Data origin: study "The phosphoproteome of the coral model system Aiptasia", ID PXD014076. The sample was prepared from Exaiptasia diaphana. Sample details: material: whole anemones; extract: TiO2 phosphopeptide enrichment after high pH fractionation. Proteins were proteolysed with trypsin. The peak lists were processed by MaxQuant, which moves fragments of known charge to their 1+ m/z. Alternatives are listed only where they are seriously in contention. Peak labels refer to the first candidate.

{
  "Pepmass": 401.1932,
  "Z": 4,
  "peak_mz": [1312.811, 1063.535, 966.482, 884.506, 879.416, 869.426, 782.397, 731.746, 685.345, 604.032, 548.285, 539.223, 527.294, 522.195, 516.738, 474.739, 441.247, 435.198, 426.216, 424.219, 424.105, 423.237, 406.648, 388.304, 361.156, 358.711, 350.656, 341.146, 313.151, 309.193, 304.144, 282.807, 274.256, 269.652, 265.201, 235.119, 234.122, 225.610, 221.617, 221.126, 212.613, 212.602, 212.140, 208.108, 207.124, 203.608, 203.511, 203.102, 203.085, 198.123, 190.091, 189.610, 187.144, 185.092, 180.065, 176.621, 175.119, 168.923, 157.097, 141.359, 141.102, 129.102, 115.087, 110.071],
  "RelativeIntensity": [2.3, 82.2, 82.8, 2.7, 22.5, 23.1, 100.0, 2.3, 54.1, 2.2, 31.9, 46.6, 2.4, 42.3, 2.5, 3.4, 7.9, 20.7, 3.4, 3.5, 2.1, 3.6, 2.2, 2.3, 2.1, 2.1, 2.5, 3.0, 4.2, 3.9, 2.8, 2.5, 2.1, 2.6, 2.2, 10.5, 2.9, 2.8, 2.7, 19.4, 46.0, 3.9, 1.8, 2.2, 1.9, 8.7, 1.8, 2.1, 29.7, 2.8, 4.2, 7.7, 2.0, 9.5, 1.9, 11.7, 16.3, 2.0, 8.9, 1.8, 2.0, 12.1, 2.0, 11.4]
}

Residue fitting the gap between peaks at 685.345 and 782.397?
The spacing comes out at 97.052. That corresponds to proline (P), residue mass 97.053.

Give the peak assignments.
175.119 y(1), 435.198 y(3), 548.285 y(4), 685.345 y(5), 782.397 y(6), 869.426 y(7), 966.482 y(8), 1063.535 y(9), 129.102 b(2)++, 212.602 b(3)++, 539.223 b(4), 426.216 y(7)-H2O++, 474.739 y(8)-H2O++, 441.247 b(4)-H3PO4, 522.195 b(4)-NH3, 221.126 b(4)-H3PO4++, 269.652 b(5)-H3PO4++, 157.097 internal PS-CO, 185.092 internal PS, 207.124 internal PH-CO, 235.119 internal PH, 110.071 H immonium

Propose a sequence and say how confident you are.
1. KKS(ph)DPPSPHIMER, firm, 99%